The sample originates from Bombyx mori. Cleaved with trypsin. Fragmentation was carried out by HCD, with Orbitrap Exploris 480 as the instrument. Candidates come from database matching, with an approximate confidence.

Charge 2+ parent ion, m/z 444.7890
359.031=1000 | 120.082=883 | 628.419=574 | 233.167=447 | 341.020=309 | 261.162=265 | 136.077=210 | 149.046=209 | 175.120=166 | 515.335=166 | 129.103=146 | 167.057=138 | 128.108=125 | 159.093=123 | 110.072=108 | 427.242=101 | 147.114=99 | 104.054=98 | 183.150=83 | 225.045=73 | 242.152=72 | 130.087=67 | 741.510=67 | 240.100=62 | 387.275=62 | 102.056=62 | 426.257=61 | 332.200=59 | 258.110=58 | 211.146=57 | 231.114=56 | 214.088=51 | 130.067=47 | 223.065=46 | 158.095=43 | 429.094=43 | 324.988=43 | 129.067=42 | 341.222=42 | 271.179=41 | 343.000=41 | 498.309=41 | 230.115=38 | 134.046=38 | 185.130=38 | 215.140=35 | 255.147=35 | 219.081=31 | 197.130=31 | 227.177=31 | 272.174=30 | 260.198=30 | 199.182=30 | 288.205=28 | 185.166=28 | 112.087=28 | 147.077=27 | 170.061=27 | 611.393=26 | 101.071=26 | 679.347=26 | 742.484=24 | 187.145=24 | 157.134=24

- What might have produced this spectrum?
  FILQVIR - 0.99

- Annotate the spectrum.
  y1+ = 175.120 | y2+ = 288.205 | y3+ = 387.275 | y4+ = 515.335 | y5+ = 628.419 | y6+ = 741.510 | b2+ = 261.162 | y1-NH3+ = 158.095 | y2-NH3+ = 271.179 | y4-NH3+ = 498.309 | y5-NH3+ = 611.393 | a2+ = 233.167 | int(LQV) = 341.222 | Imm-Q = 101.071 | Imm-R-NH3 = 112.087 | Imm-F = 120.082

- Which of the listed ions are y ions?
  y1, y2, y3, y4, y5 and y6.

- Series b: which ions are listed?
  b2.